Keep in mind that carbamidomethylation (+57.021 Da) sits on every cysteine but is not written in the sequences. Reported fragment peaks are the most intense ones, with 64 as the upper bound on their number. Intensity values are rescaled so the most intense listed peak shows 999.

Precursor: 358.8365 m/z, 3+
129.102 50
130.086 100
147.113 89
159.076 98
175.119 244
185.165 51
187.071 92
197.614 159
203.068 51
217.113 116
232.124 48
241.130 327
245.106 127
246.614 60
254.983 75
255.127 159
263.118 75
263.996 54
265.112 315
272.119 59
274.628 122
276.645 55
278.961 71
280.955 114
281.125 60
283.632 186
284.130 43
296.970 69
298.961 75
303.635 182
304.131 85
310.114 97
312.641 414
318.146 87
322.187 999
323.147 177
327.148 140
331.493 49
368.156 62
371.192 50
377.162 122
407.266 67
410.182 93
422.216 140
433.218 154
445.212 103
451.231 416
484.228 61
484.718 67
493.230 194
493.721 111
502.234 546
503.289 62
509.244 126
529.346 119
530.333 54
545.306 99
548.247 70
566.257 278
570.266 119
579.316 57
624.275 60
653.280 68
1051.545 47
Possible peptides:
1) ANHVSDEFR (confidence 99%)
Modifications: none
Chemical formula: C45H67N15O16
Share of listed intensity explained: 62%
From protein: 60S ribosomal protein L3 (PF3D7_1027800, Q8IJC6)
Residues: 107-115
Measured neutral mass: 1073.488 Da
Cleavage: one end was not made by the enzyme
Stretches of unproven order: none
Assignments:
175.119: y1
203.068: int. SD
217.113: y3-H2O 2+
246.614: b5-NH3 2+
255.127: b5 2+
274.628: y4-H2O 2+
283.632: y4 2+
303.635: b6-H2O 2+
304.131: b6-NH3 2+
312.641: b6 2+
318.146: y5-H2O 2+
322.187: y2
323.147: b3
327.148: y5 2+
368.156: b7-H2O 2+
377.162: b7 2+
422.216: b4
433.218: y3-H2O
445.212: y7 2+
451.231: y3
493.230: y8-H2O 2+
493.721: y8-NH3 2+
502.234: y8 2+
509.244: b5
548.247: y4-H2O
566.257: y4
624.275: b6

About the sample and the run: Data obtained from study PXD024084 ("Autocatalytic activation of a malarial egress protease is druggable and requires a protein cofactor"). Sampled organism(s): Plasmodium falciparum 3D7. The study examines how the malaria parasite egress protease SERA6 is activated at egress. Internally HA-tagged SERA6 (SERA6-mTAP) was immunoprecipitated from schizonts sampled over the course of egress. Coomassie-stained gel bands were analysed by peptide mapping to define the processed SERA6 species and co-purifying proteins. Conditions of this sample: material: schizonts (in human erythrocytes); extract: anti-HA immunoprecipitate, SDS-PAGE gel band; fraction: gel band G. The digestion used trypsin. These are CID spectra acquired on Orbitrap Fusion Lumos.